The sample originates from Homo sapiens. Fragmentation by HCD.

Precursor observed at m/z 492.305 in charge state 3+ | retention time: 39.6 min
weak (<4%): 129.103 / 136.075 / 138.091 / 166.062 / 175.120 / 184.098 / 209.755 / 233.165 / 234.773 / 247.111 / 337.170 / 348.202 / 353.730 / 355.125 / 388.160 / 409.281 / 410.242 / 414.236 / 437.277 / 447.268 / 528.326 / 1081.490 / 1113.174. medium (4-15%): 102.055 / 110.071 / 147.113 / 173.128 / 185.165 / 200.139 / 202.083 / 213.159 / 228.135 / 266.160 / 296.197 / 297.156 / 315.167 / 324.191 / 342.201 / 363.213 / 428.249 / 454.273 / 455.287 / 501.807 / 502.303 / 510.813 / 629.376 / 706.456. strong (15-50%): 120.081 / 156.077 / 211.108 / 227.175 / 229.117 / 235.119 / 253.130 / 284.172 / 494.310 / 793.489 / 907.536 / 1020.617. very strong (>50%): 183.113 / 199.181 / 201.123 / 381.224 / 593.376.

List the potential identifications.
EVLILNSIVLPHK
Probability: 99%

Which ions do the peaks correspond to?
381.224 y3; 201.123 a2; 199.181 internal-LI-CO; 593.376 y5; 235.119 internal-PH; 227.175 internal-LI; 793.489 y7; 907.536 y8; 229.117 b2; 284.172 y2; 494.310 y4; 211.108 b2-H2O; 1020.617 y9; 110.071 Imm-H; 228.135 internal-LN; 363.213 y3-H2O; 706.456 y6; 324.191 b3-H2O; 297.156 internal-LNS-H2O; 315.167 internal-LNS; 342.201 b3; 202.083 internal-NS; 510.813 y9^2+; 213.159 internal-VL; 200.139 internal-LN-CO; 102.055 a1; 502.303 y9-NH3^2+; 428.249 internal-ILNS; 455.287 b4; 147.113 y1; 266.160 y2-H2O; 454.273 y8^2+; 501.807 y9-H2O^2+; 185.165 internal-VL-CO; 129.103 y1-H2O; 414.236 internal-NSIV; 353.730 y6^2+; 348.202 internal-LPH; 437.277 b4-H2O; 447.268 internal-VLPH

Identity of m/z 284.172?
The peak at m/z 284.172 is the ion y2, which here means the last 2 residues (HK), charge 1+.

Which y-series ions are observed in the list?
y1, y2, y3, y4, y5, y6, y7, y8 and y9.

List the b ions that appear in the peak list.
b2, b3 and b4.

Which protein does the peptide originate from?
Mannose-1-phosphate guanylyltransferase regulatory subunit alpha (GMPPA, Q96IJ6), residues 396 to 408.